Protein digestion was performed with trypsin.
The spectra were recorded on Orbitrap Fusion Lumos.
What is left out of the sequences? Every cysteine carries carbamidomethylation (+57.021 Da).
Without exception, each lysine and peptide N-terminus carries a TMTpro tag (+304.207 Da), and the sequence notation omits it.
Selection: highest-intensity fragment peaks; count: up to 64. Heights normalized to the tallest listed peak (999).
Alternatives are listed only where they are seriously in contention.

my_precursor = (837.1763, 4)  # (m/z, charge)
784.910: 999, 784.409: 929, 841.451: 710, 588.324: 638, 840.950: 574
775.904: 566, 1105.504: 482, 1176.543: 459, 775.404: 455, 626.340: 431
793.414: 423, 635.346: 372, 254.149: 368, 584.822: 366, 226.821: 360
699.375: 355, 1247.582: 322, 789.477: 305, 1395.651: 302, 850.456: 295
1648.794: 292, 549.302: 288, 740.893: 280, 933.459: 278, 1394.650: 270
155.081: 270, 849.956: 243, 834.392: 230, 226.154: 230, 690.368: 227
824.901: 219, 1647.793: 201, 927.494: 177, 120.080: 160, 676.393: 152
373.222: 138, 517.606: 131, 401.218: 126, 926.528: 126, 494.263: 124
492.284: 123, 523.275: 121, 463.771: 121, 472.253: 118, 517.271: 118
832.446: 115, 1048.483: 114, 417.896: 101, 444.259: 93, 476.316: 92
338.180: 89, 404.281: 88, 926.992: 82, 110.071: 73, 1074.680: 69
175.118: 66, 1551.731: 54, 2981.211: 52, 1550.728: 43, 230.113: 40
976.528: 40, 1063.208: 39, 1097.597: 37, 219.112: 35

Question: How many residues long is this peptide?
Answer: The peptide is 29 residues long.

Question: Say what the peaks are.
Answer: 175.12 is y1; 338.18 is y2; 588.32 is y4; 834.39 is y6; 933.46 is y7; 1048.48 is y8; 1105.50 is y9; 1176.54 is y10; 1247.58 is y11; 1394.65 is y12; 1550.73 is y14; 1647.79 is y15; 404.28 is b1; 676.39 is b4; 789.48 is b5; 926.53 is b6; 463.77 is b6(2+); 492.28 is b7(2+); 1097.60 is b8; 549.30 is b8(2+); 584.82 is b9(2+); 635.35 is b10(2+); 699.38 is b11(2+); 793.41 is b13(2+); 849.96 is b14(2+); 926.99 is b16(2+); 976.53 is b17(2+); 626.34 is b10-18(2+); 690.37 is b11-18(2+); 740.89 is b12-18(2+); 784.41 is b13-18(2+); 840.95 is b14-18(2+); 155.08 is int. PG; 219.11 is int. FA; 230.11 is int. TQ; 254.15 is int. PGV; 401.22 is int. PGVF; 472.25 is int. PGVFA; 110.07 is immonium H; 120.08 is immonium F; 784.91 is b13-18(2+) M+1; 841.45 is b14-18(2+) M+1; 850.46 is b14(2+) M+1; 927.49 is b16(2+) M+1; 1395.65 is y12 M+1; 1551.73 is y14 M+1; 1648.79 is y15 M+1

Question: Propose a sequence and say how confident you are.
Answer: {"VQSGIHGNATQTSIPGVFAAGDVMDHIYR": "99%"}

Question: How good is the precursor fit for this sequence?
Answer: Calculated m/z 837.1797 implies an error of -4.0 ppm.

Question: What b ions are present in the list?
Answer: b1, b4, b5, b6, b7, b8, b9, b10, b11, b13, b14, b16 and b17.